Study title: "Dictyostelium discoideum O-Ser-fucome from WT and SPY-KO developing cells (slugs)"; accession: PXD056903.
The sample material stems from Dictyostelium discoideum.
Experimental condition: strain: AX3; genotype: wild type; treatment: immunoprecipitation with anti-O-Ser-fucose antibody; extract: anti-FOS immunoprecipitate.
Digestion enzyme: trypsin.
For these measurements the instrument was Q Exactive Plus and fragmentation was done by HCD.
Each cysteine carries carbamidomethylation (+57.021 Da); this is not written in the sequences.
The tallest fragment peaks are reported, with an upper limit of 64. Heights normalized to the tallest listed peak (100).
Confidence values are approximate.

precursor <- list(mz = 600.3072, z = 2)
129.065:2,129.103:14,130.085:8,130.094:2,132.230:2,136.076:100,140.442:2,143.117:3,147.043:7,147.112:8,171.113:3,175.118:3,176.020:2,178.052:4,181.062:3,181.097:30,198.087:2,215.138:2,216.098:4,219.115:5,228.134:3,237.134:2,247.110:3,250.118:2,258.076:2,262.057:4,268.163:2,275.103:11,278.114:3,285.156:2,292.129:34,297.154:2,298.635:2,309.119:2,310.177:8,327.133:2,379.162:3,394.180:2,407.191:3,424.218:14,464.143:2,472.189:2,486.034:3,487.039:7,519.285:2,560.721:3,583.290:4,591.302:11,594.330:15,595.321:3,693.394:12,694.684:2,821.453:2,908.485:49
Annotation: y1 +K at 147.11; y2 +Y at 310.18; y3 +N at 424.22; y5 +GI at 594.33; y6 +V at 693.39; y7 +Q at 821.45; y8 +S at 908.49; b2 +YQ at 292.13; b3 +S at 379.16; y1-H2O at 129.10; y1-NH3 at 130.09; y3-NH3 at 407.19; b2-NH3 at 275.10; precursor-H2O++ at 591.30; int GI-CO at 143.12; int GI at 171.11; int QS-H2O at 198.09; int QS at 216.10; int QV at 228.13; int NY-CO at 250.12; int NY at 278.11; int QVG at 285.16; imm. Y at 136.08
First choice: YQSQVGINYK
Est. probability: 99%
Alternative assignments: n/a
Elemental formula: C54H82N14O17
Monoisotopic mass: 1198.5982 Da
Error: +1.3 ppm
Explained intensity: 73%
Backbone bonds with an ion: 7 of 9
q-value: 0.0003
Source protein: Arf GTPase activating protein (DDB_G0292148, Q54DK9)
Position in protein: 105-114
Precursor neutral mass: 1198.600 Da
Stretches of unproven order: Y1-Q2, G6-I7